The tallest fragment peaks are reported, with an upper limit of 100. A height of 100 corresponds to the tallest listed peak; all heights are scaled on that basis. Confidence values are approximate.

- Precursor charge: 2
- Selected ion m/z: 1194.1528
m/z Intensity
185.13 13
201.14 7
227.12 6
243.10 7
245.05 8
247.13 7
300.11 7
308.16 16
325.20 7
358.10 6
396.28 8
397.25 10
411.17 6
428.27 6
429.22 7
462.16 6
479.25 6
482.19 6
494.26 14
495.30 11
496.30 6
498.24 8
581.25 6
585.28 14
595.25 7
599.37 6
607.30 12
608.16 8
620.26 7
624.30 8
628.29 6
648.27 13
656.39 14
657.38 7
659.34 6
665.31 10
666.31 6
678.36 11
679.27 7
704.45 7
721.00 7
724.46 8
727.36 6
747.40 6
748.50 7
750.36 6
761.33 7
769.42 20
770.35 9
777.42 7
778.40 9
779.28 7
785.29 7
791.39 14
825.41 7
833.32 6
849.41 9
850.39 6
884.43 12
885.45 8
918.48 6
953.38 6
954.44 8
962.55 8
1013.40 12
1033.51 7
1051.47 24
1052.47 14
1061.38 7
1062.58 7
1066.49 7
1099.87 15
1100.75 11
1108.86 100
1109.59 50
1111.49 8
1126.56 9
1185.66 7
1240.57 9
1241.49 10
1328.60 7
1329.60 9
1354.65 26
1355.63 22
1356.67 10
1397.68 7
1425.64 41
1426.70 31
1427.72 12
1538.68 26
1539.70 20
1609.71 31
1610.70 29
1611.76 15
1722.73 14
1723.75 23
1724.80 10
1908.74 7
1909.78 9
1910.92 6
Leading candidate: GNPPLWLALANNLEDIASTLVR(+10)
Confidence in the match: 99%
Runners-up: n/a
Molecular formula: C101[13C]6H173N25[15N]4O32
From protein: Rabankyrin-5 (ANKFY1, Q9P2R3)
Taxon: Homo sapiens
Neutral mass: 2386.291 Da
Assignments:
1108.86: y(20)²⁺
1109.59: y(10)-NH3
1425.64: y(13)
1426.70: y(13)+i
1609.71: y(15)
1610.70: y(15)+i
1538.68: y(14)
1354.65: y(12)
1355.63: y(12)+i
1539.70: y(14)+i
769.42: y(7)
1722.73: y(16)
656.39: y(6)
585.28: y(5)
648.27: b(6)-NH3
185.13: y(1)
884.43: y(8)
1013.40: y(9)
665.31: b(6)
397.25: y(3)
770.35: y(7)+i
849.41: b(8)
778.40: b(7)
1240.57: y(11)
1126.56: y(10)
962.55: b(9)
885.45: y(8)+i
498.24: y(4)
761.33: b(7)-NH3
1033.51: b(10)
657.38: y(6)+i
750.36: a(7)
462.16: b(5)-NH3
479.25: b(5)
850.39: b(8)+i

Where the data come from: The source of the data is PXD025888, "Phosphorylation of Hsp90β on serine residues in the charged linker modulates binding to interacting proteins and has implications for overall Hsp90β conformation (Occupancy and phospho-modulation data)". The sample under study is from Homo sapiens. The peptides were measured on Orbitrap Fusion. Fragments were measured at unit resolution, so match them within 0.5 m/z.